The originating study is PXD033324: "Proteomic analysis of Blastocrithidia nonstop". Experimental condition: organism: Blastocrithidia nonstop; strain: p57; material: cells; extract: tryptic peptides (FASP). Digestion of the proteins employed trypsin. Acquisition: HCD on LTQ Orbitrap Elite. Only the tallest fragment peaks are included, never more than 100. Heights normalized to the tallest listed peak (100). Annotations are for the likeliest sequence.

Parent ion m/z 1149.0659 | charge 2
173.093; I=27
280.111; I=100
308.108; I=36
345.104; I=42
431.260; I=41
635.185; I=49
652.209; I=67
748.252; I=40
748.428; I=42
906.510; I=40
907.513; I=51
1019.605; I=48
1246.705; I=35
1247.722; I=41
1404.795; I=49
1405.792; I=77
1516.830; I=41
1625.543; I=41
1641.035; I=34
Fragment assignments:
  280.111 a2
  308.108 b2
  345.104 NDD internal
  431.260 y4
  635.185 b5-NH3
  652.209 b5
  748.252 b6-NH3
  748.428 y7
  906.510 y9
  1019.605 y10
  1246.705 y13
  1404.795 y15
  1405.792 y15 isotope
Peptide call: C[Carbamidomethyl]FNDDIQGTGAVISAGFLNAVK
Chance of being right: 90%
Other candidates: -
PTMs: carbamidomethylation on C1; Molecular formula: C100H157N27O33S; Monoisotopic mass: 2296.1158 Da; Precursor mass error: +0.6 ppm; Share of listed intensity explained: 74%; Backbone bonds with an ion: 8 of 21; Precursor neutral mass: 2296.117 Da; Order taken from the database: C1-F2, N3-D5, I6-Q7, G8-T9, G10-V12, S14-A15, G16-L18, N19-K22